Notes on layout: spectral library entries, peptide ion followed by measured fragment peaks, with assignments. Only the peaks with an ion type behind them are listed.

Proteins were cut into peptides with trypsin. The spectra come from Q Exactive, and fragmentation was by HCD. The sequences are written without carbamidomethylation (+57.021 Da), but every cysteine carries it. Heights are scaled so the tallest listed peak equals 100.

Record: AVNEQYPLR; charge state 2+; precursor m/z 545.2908
mz:101.072; i:28; label:immonium Q
mz:102.056; i:46; label:immonium E
mz:136.076; i:61; label:immonium Y
mz:143.118; i:100; label:a2
mz:171.113; i:39; label:b2
mz:175.120; i:58; label:y1
mz:288.204; i:16; label:y2
mz:385.257; i:46; label:y3
mz:548.322; i:34; label:y4
mz:676.378; i:34; label:y5
mz:805.420; i:33; label:y6
mz:902.432; i:12; label:y7-NH3
mz:919.465; i:69; label:y7
Reliability: 99%

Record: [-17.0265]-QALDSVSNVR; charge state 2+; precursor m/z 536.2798
mz:101.072; i:15; label:immonium Q
mz:155.082; i:11; label:a2
mz:175.120; i:56; label:y1
mz:268.166; i:14; label:a3
mz:274.187; i:22; label:y2
mz:296.161; i:26; label:b3
mz:388.231; i:13; label:y3
mz:411.188; i:15; label:b4
mz:475.264; i:100; label:y4
mz:480.211; i:16; label:b5-H2O
mz:498.219; i:21; label:b5
mz:574.332; i:44; label:y5
mz:661.367; i:56; label:y6
mz:758.377; i:17; label:y7-H2O
mz:776.390; i:34; label:y7
Reliability: 99%

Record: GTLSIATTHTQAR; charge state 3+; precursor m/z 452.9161
mz:101.072; i:33; label:immonium Q
mz:110.072; i:100; label:immonium H
mz:112.087; i:15; label:immonium R-NH3
mz:131.082; i:25; label:a2
mz:141.066; i:23; label:b2-H2O
mz:158.093; i:18; label:y1-NH3
mz:159.077; i:41; label:b2
mz:175.119; i:89; label:y1
mz:244.166; i:12; label:a3
mz:254.149; i:20; label:b3-H2O
mz:306.666; i:24; label:y5²⁺
mz:357.189; i:16; label:y6²⁺
mz:374.216; i:11; label:y3
mz:407.712; i:17; label:y7²⁺
mz:434.226; i:23; label:y8-H2O²⁺
mz:443.230; i:42; label:y8²⁺
mz:458.235; i:11; label:y4-NH3
mz:475.262; i:33; label:y4
mz:499.772; i:16; label:y9²⁺
mz:543.289; i:20; label:y10²⁺
mz:612.320; i:27; label:y5
mz:713.371; i:28; label:y6
mz:814.412; i:22; label:y7
mz:885.456; i:45; label:y8
Reliability: 99%

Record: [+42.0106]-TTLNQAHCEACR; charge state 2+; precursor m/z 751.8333
mz:110.072; i:39; label:immonium H
mz:158.092; i:19; label:y1-NH3
mz:175.119; i:73; label:y1
mz:227.103; i:100; label:b2-H2O
mz:245.113; i:38; label:b2
mz:329.184; i:17; label:int(TLN)
mz:340.184; i:19; label:b3-H2O
mz:358.198; i:37; label:b3
mz:406.181; i:20; label:y3
mz:416.665; i:23; label:y6²⁺
mz:535.228; i:26; label:y4
mz:573.229; i:25; label:y9²⁺
mz:629.781; i:31; label:y10²⁺
mz:680.301; i:36; label:y11²⁺
mz:695.256; i:65; label:y5
mz:743.318; i:63; label:parent-NH3²⁺
mz:832.321; i:81; label:y6
mz:903.357; i:78; label:y7
mz:1128.422; i:24; label:y9-NH3
mz:1145.447; i:73; label:y9
Reliability: 99%

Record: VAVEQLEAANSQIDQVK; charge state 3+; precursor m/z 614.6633
mz:101.072; i:38; label:immonium Q
mz:102.056; i:43; label:immonium E
mz:129.103; i:33; label:y1-H2O
mz:130.087; i:20; label:y1-NH3
mz:143.118; i:61; label:a2
mz:147.113; i:41; label:y1
mz:171.113; i:100; label:b2
mz:246.181; i:21; label:y2
mz:257.125; i:9; label:int(AAN)
mz:270.182; i:23; label:b3
mz:300.156; i:12; label:int(AVE)
mz:314.172; i:22; label:int(LEA)
mz:330.141; i:9; label:int(NSQ)
mz:353.185; i:14; label:int(EQL-H2O)
mz:356.229; i:9; label:y3-H2O
mz:357.216; i:12; label:y3-NH3
mz:371.192; i:22; label:int(EQL)
mz:374.242; i:21; label:y3
mz:385.210; i:16; label:int(LEAA)
mz:399.225; i:12; label:b4
mz:428.213; i:12; label:int(AVEQ)
mz:457.239; i:10; label:y8-H2O²⁺
mz:470.262; i:10; label:int(VEQL)
mz:489.268; i:74; label:y4
mz:527.284; i:28; label:b5
mz:602.353; i:81; label:y5
mz:640.368; i:23; label:b6
mz:712.395; i:9; label:y6-H2O
mz:713.385; i:27; label:y6-NH3
mz:730.409; i:25; label:y6
mz:769.410; i:28; label:b7
mz:817.443; i:47; label:y7
mz:840.449; i:21; label:b8
mz:913.469; i:9; label:y8-H2O
mz:914.466; i:21; label:y8-NH3
mz:931.484; i:40; label:y8
mz:985.506; i:11; label:y9-NH3
mz:1002.524; i:15; label:y9
mz:1056.534; i:13; label:y10-NH3
mz:1073.565; i:16; label:y10
Reliability: 99%

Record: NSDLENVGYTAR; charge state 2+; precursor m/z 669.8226
mz:102.056; i:21; label:immonium E
mz:136.076; i:72; label:immonium Y
mz:174.088; i:29; label:a2
mz:175.120; i:53; label:y1
mz:184.072; i:13; label:b2-H2O
mz:185.056; i:19; label:b2-NH3
mz:202.083; i:100; label:b2
mz:246.156; i:14; label:y2
mz:299.099; i:12; label:b3-H2O
mz:316.153; i:13; label:int(SDL)
mz:317.110; i:49; label:b3
mz:347.205; i:22; label:y3
mz:510.268; i:12; label:y4
mz:560.278; i:18; label:y10-H2O²⁺
mz:567.290; i:90; label:y5
mz:666.354; i:27; label:y6
mz:780.400; i:90; label:y7
mz:909.443; i:57; label:y8
mz:1004.517; i:26; label:y9-H2O
mz:1137.555; i:37; label:y10
Reliability: 99%